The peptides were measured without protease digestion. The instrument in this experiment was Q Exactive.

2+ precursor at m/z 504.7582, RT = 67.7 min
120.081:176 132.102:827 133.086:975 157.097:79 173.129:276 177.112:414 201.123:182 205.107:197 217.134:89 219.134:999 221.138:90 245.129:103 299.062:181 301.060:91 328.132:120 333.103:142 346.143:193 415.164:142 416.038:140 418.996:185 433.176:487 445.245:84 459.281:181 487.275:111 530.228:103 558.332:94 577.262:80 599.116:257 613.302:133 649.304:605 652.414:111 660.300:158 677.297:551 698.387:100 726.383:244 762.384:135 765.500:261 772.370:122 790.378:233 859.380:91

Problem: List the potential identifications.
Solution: SPTM(ox)PFLSL, confident, 99%

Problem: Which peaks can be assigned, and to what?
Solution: immonium F (120.08), y(1) (132.10), a(2) (157.10), y(2)-H2O (201.12), internal-PF-CO (217.13), y(2) (219.13), internal-PF (245.13), internal-PTM(ox)-H2O (328.13), internal-PTM(ox) (346.14), b(4)-H2O (415.16), b(4) (433.18), internal-PFLS (445.25), b(5) (530.23), y(5)-H2O (558.33), b(6)-CH4SO (613.30), a(6) (649.30), b(6) (677.30), b(7)-CH4SO (726.38), a(7) (762.38), b(7)-H2O (772.37), b(7) (790.38)

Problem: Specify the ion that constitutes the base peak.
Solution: Peak m/z 219.134 -> y(2): the last 2 residues (SL), charge 1+.

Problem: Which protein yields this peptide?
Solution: TIR domain-containing adapter molecule 1 (TICAM1, Q8IUC6), residues 212 to 220.

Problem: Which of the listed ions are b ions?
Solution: b4, b5, b6 and b7.